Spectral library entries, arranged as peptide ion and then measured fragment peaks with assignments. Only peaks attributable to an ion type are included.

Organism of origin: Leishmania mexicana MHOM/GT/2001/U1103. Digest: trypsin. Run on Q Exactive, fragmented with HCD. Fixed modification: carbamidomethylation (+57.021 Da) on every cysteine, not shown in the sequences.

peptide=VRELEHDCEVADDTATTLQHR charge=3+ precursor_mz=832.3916
239.15 11 b2-NH3
253.09 4 int. HD
276.07 6 int. DC
290.08 7 int. CE
312.18 12 y2
382.71 15 b6^2+
385.22 6 b3
405.11 12 int. DCE
423.21 4 y3-NH3
440.22 59 b7^2+
470.31 4 a4
498.31 11 b4
511.72 4 b8-NH3^2+
520.23 45 b8^2+
542.16 4 int. EHDC
553.32 16 y4
570.76 28 y10-NH3^2+
584.76 100 b9^2+
599.35 17 a5
627.35 55 b5
634.29 24 b10^2+
654.37 19 y5
727.33 5 b12^2+
736.41 12 a6
755.42 47 y6
764.40 26 b6
784.84 7 b13^2+
826.46 36 y7
879.43 38 b7
927.50 43 y8
1042.53 33 y9
1139.54 5 y10-H2O
1140.53 16 y10-NH3
1157.55 50 y10
1168.52 17 b9
1210.59 5 y11-H2O
1228.59 63 y11
1267.58 4 b10
1327.68 15 y12
Est. probability: 99%